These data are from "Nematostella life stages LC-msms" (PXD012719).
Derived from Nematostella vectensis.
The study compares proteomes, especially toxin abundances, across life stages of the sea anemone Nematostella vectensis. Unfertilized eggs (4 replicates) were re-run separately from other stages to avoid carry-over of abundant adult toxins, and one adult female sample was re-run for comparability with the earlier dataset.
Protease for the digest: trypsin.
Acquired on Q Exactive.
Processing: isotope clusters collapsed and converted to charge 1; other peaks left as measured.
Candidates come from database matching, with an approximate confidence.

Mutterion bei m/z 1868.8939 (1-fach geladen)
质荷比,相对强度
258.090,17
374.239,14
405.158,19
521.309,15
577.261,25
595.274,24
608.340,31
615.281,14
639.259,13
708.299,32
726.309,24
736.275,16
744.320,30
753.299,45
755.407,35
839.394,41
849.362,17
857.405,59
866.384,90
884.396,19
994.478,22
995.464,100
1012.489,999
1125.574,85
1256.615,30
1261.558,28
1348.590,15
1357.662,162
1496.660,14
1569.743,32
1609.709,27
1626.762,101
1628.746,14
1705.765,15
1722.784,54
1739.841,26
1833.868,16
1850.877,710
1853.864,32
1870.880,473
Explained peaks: 258.090 [PC[Carbamidomethyl] internal], 374.239 [y3], 405.158 [PC[Carbamidomethyl]F internal], 521.309 [y4], 608.340 [y5], 639.259 [PC[Carbamidomethyl]FSF internal], 744.320 [b7], 753.299 [PC[Carbamidomethyl]FSFN internal], 755.407 [y6], 839.394 [b8-H2O], 857.405 [b8], 994.478 [y8-H2O], 995.464 [y8-NH3], 1012.489 [y8], 1125.574 [y9], 1256.615 [y10], 1261.558 [b11], 1348.590 [b12], 1357.662 [y11], 1569.743 [y13], 1609.709 [b14], 1626.762 [y14], 1705.765 [b15-NH3], 1722.784 [b15], 1739.841 [y15], 1850.877 [precursor-H2O]
Interpretation: EIGPDTMIPC[Carbamidomethyl]FSFNLK (prob. 99%)
PTMs: carbamidomethylation on C10
Chemical formula: C84H129N19O25S2
Monoisotopic mass: 1867.8848 Da
Precursor mass error: +1.0 ppm
Bonds covered: 13 of 15
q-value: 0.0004
Residues the ladder does not order: P4-D5, P9-C10